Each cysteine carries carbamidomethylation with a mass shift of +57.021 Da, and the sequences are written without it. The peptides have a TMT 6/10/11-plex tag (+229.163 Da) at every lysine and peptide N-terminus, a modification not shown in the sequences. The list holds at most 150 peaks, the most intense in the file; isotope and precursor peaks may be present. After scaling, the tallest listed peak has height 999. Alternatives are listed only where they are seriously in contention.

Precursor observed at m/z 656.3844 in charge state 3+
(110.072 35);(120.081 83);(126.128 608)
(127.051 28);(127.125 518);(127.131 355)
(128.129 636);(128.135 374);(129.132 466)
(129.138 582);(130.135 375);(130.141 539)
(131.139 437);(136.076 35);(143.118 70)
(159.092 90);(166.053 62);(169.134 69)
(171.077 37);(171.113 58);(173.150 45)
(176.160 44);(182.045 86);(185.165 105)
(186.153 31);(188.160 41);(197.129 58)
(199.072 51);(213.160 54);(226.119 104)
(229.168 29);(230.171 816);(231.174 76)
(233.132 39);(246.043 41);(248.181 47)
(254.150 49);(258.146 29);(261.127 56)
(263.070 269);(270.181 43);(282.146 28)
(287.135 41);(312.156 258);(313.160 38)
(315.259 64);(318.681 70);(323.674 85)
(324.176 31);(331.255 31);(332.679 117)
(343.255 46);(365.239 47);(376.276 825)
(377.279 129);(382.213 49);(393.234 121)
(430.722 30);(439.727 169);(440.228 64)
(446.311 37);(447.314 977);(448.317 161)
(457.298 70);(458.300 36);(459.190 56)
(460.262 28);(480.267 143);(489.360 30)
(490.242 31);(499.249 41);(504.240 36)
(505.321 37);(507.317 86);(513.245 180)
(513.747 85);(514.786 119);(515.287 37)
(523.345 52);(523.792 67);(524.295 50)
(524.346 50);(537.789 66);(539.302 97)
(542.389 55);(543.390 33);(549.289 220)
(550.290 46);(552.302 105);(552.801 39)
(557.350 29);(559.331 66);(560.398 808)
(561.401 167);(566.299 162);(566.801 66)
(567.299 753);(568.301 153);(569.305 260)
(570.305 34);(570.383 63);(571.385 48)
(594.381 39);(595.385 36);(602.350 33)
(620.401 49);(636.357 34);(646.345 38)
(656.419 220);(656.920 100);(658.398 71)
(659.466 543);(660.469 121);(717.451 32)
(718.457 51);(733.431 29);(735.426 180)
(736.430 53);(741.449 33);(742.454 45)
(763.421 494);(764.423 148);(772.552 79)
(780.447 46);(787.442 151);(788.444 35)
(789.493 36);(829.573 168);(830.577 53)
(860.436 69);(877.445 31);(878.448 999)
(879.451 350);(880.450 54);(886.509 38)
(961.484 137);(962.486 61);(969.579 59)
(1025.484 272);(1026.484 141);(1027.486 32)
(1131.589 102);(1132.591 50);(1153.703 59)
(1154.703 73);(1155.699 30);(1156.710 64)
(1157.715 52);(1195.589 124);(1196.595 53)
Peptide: YSSPVDM(+15.99)LGIVLAK (prob. 0.99)
Chemical formula: C84[13C]8H153N17[15N]2O25S
Calculated monoisotopic mass: 1966.1215 Da
Intensity explained: 75%
Bond coverage: 12 of 13
Fragment annotation:
y1 376.276
y2 447.314
y3 560.398
y4 659.466
y5 772.552
y6 829.573
b1 393.234
b2 480.267
b3 567.299
b5 763.421
b6 878.448
b7 1025.484
b9 1195.589
y3-H2O 542.389
b3-H2O 549.289
b4-H2O 646.345
b6-H2O 860.436
b7-CH4SO 961.484
b9-CH4SO 1131.589
a1 365.239
a3 539.302
a5 735.426
internal LG-CO 143.118
internal PV-CO 169.134
internal LG 171.113
internal IV-CO 185.165
internal PV 197.129
internal IV 213.160
internal M(+15.99)L-CO 233.132
internal M(+15.99)L 261.127
internal DM(+15.99) 263.070
internal GIV 270.181
internal PVD 312.156
internal PVDM(+15.99) 459.190
immonium Y 136.076
cleaved tag 230.171
reporter ion 126.128
reporter ion 127.125
reporter ion 127.131
reporter ion 128.129
reporter ion 128.135
reporter ion 129.132
reporter ion 129.138
reporter ion 130.135
reporter ion 130.141
reporter ion 131.139
cleaved tag M+1 231.174
internal PVD M+1 313.160
y1 M+1 377.279
y2 M+1 448.317
y3-H2O M+1 543.390
b3-H2O M+1 550.290
y3 M+1 561.401
b3 M+1 568.301
y4 M+1 660.469
a5 M+1 736.430
b5 M+1 764.423
y6 M+1 830.577
b6 M+1 879.451
b6 M+2 880.450
b7-CH4SO M+1 962.486
b7 M+1 1026.484
b7 M+2 1027.486
b9-CH4SO M+1 1132.591
b9 M+1 1196.595
Probably mixed in: IGGIFAFK, 2+, precursor 655.92. Ions: b3 457.298, y2 523.345, b4 570.383, y3 594.381, b5 717.451, y4 741.449

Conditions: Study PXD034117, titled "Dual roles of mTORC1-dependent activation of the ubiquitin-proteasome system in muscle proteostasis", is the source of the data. The sample originates from Mus musculus. Experimental condition: material: skeletal muscle. The digestion used trypsin. Acquisition instrument: Q Exactive HF.